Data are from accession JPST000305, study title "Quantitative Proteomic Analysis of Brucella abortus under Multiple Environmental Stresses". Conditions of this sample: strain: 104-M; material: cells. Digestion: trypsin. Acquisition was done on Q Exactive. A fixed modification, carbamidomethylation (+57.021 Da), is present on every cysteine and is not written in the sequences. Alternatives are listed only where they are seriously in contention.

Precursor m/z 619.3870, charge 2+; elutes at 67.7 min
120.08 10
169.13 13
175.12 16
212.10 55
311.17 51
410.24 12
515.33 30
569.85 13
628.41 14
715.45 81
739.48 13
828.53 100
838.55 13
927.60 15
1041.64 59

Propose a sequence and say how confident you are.
VPNVLSLGAVLR (confident)

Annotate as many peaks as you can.
169.13 a2, 175.12 y1, 212.10 internal PN, 311.17 b3, 410.24 b4, 515.33 y5, 569.85 y11++, 628.41 y6, 715.45 y7, 828.53 y8, 927.60 y9, 1041.64 y10

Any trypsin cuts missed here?
No missed cleavages.

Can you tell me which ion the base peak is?
m/z 828.53 is assigned as y8, that is, the last 8 residues (LSLGAVLR), charge 1+.